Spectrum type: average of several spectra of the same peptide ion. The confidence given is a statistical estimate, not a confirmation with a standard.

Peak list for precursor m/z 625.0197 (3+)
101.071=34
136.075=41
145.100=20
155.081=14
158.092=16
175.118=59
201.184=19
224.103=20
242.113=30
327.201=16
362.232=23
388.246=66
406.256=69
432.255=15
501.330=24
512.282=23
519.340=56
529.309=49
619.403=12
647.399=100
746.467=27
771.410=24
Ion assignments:
175.12 y1
432.26 y4
529.31 y5
771.41 y8
406.26 b1
519.34 b2
647.40 b3
746.47 b4
158.09 y1-NH3
512.28 y5-NH3
501.33 b2-H2O
619.40 a3
155.08 int. PG
224.10 int. PGS-H2O
242.11 int. PGS
101.07 Q immonium
Putative peptide: (itraq8)-TIQVLAGDGNAPGSIR
Conf.: high, 99%
Modifications: an iTRAQ 8-plex tag on the N-terminus | Monoisotopic mass: 1872.0372 Da | Explained intensity: 76% | Source protein: MLP-like protein 423 (MLP423, Q93VR4) | Position in protein: 41-56

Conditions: The sample derives from Arabidopsis thaliana. Fragmentation by HCD.